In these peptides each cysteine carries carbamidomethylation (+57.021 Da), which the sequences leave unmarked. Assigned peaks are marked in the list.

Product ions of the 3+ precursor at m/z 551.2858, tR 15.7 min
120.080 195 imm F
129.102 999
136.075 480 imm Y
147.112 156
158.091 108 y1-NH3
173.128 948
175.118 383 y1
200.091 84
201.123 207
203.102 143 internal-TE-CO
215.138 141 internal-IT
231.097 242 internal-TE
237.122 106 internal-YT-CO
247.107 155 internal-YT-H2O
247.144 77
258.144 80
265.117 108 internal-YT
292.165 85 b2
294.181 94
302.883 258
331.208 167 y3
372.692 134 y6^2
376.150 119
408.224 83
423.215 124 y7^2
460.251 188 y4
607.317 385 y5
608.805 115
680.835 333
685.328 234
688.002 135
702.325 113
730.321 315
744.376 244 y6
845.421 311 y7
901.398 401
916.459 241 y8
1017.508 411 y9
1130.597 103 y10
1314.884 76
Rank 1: KYTEITATHFQ[+0.9840]GVR
P(correct): 99%
Next best: -
Calculated monoisotopic mass: 1650.8366 Da
Precursor mass error: -0.6 ppm
Bond coverage: 10 of 13
From protein: Glycogen debranching enzyme (Agl, F8VPN4)
Residues: 511-524
Taxon: Mus musculus
Measured neutral mass: 1650.836 Da

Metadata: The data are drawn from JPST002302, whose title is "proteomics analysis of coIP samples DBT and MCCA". The sample was sourced from Mus musculus. Digestion enzyme: trypsin. Acquired on Q Exactive with HCD.